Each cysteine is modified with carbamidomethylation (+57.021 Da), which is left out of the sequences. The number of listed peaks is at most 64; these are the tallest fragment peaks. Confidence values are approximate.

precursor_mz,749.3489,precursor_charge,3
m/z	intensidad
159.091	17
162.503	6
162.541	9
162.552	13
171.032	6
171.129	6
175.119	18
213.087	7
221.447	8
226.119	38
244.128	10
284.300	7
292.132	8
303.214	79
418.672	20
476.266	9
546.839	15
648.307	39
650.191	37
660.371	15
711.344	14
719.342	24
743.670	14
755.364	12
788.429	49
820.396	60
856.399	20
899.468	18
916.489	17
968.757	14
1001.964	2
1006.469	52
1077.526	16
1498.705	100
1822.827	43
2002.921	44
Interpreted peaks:
175.119: y1 +R
303.214: y2 +K
660.371: y5 +ELD
788.429: y6 +Q
916.489: y7 +Q
856.399: y13^2+
2002.921: y15 +YQ
1001.964: y15^2+
244.128: b2 +DK
899.468: y7-17
1822.827: y14-17
226.119: b2-18
743.670: precursor-17^3+
292.132: internal YQ
Suggested sequence: DKYQEEFENFQQELDKR [good]
Formula: C98H144N26O35 | Calculated monoisotopic mass: 2245.0287 Da | Backbone bonds with an ion: 7 of 16 | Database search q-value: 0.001

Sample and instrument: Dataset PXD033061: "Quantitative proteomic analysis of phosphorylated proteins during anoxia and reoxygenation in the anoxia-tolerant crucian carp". The sample is from Carassius carassius. The sample: material: brain; extract: phosphopeptides (TiO2 enrichment). Protease for the digest: trypsin. Measured on Q Exactive.